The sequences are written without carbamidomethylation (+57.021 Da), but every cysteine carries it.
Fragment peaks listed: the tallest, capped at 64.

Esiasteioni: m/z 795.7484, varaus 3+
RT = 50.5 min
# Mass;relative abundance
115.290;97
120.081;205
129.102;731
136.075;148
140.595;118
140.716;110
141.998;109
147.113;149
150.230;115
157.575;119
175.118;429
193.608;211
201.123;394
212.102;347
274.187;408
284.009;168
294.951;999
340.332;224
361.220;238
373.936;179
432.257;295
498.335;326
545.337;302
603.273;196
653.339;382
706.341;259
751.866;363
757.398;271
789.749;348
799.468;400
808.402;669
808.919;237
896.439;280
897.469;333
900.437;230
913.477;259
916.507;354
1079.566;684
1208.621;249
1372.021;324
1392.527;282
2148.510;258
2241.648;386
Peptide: DLSFKDTQLKEYEELLASVR via the M+1 peak
Chance of being right: 90%
Close rivals: none
Cleavages seen: 10 of 19
Taxon: Homo sapiens
Stretches of unproven order: D1-K5, T7-K10, E13-L15
Matched peaks:
| m/z | ion |
|---|---|
| 120.081 | imm F |
| 136.075 | imm Y |
| 175.118 | y1 |
| 201.123 | a2 |
| 274.187 | y2 |
| 361.220 | y3 |
| 432.257 | y4 |
| 545.337 | y5 |
| 653.339 | b11++ |
| 706.341 | b6 |
| 789.749 | precursor-NH3+++ |
| 897.469 | y15++ |
| 916.507 | y8 |
| 1079.566 | y9 |
| 1208.621 | y10 |

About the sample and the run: Biological source: Homo sapiens. Proteolysis was carried out with trypsin. Fragmentation mode: HCD.